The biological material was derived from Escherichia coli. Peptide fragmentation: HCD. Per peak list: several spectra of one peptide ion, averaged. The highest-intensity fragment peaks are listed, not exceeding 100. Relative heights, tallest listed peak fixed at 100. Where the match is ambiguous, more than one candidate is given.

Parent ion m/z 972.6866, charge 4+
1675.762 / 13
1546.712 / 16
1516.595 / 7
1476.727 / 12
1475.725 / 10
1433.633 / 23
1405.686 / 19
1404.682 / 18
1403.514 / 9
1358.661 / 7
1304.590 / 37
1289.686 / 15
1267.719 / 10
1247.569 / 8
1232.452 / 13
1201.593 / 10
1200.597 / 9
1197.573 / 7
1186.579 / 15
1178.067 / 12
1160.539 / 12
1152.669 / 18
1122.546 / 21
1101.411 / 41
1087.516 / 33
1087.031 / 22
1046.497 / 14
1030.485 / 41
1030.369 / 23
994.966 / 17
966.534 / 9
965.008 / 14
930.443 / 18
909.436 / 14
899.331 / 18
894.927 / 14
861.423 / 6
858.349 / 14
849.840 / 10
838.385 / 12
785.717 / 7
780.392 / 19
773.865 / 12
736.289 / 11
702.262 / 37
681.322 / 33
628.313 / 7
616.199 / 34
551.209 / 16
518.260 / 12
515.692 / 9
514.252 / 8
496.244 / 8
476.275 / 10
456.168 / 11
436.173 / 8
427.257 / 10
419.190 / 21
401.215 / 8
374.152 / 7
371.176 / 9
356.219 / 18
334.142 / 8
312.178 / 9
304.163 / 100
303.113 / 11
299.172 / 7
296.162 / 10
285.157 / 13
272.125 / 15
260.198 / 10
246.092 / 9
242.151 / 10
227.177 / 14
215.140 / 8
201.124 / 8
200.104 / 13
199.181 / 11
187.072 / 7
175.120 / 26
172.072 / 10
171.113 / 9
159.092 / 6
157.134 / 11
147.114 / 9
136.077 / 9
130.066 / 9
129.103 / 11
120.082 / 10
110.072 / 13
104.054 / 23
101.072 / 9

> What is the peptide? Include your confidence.
SC(+57.02)AHC(+57.02)PWMAMNGLQAIAEALELEGSNHEVYVDER, 99%

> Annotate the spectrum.
304.163 y2
1030.485 y18^2
1101.411 b9
1304.590 y11
702.262 b12^2
616.199 b5
681.322 y5
1087.516 y19^2 iso1
175.120 y1
1030.369 b8
104.054 imm(M)
1433.633 y12
1087.031 y19^2
1122.546 y20^2
419.190 y3
780.392 y6
899.331 b7
356.219 int(LEL)
930.443 y16^2
994.966 y17^2
1546.712 y13
551.209 b9^2
1186.579 y21^2
272.125 int(AEA)
909.436 y7
894.927 y15^2
858.349 b15^2
1046.497 y8
285.157 int(NGL)
110.072 imm(H)
200.104 int(QA)
1675.762 y14
1232.452 b10
1178.067 y21-17^2
518.260 y4
838.385 y14^2
773.865 y13^2
1160.539 y9
303.113 int(MNG)
456.168 b4
849.840 b15-17^2
242.151 int(LQ)
427.257 int(ALEL)
172.072 int(NG)
101.072 imm(Q)
171.113 int(GL)
1403.514 b12
136.077 imm(Y)
246.092 int(MN)
515.692 b8^2
1247.569 y10
374.152 int(AMNG)
299.172 int(GLQ)
1516.595 b13
187.072 int(EG)
159.092 imm(W)